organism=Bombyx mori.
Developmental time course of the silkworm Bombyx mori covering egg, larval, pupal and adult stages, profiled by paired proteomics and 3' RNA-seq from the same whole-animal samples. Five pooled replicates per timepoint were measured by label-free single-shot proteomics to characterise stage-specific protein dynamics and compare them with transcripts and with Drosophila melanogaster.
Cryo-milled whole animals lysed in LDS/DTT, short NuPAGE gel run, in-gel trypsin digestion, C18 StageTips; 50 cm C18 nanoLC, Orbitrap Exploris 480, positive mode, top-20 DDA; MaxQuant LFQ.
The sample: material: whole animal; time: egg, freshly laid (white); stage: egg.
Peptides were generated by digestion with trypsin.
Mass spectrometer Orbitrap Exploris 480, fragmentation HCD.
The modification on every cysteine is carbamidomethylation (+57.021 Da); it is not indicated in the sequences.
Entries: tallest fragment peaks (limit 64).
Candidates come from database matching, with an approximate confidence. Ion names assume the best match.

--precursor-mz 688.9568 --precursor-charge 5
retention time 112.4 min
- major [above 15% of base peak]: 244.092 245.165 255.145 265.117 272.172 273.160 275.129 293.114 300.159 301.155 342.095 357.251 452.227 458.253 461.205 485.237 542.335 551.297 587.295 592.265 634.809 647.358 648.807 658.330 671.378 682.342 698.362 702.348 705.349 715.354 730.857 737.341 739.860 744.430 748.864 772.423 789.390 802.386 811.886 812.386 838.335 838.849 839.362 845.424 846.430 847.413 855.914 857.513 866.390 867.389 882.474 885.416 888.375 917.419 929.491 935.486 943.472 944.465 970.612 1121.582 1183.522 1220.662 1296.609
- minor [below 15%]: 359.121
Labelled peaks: 744.43 (y6), 857.51 (y7), 970.61 (y8), 542.34 (y9(2+)), 811.89 (b13(2+)), 885.42 (b14(2+)), 272.17 (a2), 812.39 (b13(2+) isotope)
ID: LWHEGHKDIVEDYFPSEFQLILDQQIIK
Confidence: tentative, 60%
Alternatives: something unlisted [tentative, 40%]
Probable second peptide in the scan: AEVYSHVHMELISVDQDSGAEWPR/4 at m/z 689.58, with 300.16 (b3), 458.25 (y3), 587.30 (y4), 658.33 (y5), 715.35 (y6), 802.39 (y7), 917.42 (y8), 1183.52 (b10), 1296.61 (b11)